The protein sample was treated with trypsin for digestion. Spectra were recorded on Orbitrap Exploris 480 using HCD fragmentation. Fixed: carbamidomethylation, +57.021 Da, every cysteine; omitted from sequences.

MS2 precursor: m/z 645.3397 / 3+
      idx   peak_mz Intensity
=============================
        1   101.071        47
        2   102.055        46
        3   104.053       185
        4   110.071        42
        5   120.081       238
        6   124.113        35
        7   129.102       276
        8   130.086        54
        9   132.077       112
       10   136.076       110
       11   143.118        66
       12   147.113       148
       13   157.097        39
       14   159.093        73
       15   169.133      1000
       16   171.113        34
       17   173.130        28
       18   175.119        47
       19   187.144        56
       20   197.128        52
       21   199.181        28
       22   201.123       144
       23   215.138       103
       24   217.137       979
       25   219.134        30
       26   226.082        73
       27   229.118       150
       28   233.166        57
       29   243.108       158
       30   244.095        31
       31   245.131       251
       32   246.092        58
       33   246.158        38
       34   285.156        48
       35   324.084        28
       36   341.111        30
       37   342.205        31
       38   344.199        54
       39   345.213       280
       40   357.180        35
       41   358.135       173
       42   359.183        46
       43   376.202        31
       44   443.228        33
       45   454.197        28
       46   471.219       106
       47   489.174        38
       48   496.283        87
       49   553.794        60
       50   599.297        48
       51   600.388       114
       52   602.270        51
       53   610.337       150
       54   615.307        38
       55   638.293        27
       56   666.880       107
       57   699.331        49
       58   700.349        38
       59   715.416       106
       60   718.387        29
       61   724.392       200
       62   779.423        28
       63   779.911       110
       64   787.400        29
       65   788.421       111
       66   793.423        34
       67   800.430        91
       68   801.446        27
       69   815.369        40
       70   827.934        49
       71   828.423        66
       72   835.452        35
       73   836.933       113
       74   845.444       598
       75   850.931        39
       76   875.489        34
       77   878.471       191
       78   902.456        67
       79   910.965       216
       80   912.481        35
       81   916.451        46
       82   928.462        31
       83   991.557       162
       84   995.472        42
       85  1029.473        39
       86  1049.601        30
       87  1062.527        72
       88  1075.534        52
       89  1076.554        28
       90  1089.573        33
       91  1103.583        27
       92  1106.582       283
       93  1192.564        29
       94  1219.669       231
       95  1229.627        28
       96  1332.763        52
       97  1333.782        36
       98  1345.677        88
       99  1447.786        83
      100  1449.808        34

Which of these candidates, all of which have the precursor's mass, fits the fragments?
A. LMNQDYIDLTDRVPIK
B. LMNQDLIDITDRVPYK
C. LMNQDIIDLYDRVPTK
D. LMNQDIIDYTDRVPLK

Choice C, LMNQDIIDLYDRVPTK. Series b and y, matched ions: 10 for A, 18 for B, 20 for C and 17 for D.

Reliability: 99%
Peak assignments:
- immonium Q, 101.071
- immonium M, 104.053
- y1-H2O, 129.102
- y1-NH3, 130.086
- immonium Y, 136.076
- y1, 147.113
- internal-VP-CO, 169.133
- internal-VP, 197.128
- internal-DI-CO, 201.123
- a2, 217.137
- internal-DI, 229.118
- internal-NQ, 243.108
- internal-QD, 244.095
- b2, 245.131
- internal-MN, 246.092
- internal-DII, 342.205
- y3, 345.213
- internal-QDI, 357.180
- internal-NQD, 358.135
- internal-NQDI, 471.219
- internal-MNQD, 489.174
- y8++, 496.283
- y9++, 553.794
- y5, 600.388
- y10++, 610.337
- y11++, 666.880
- y6, 715.416
- y12++, 724.392
- y13-H2O++, 779.423
- y13-NH3++, 779.911
- y13++, 788.421
- a7, 800.430
- b7, 828.423
- y14-NH3++, 836.933
- y14++, 845.444
- y7, 878.471
- y15-NH3++, 902.456
- y15++, 910.965
- y8, 991.557
- y9, 1106.582
- y10, 1219.669
- y11, 1332.763
- y12, 1447.786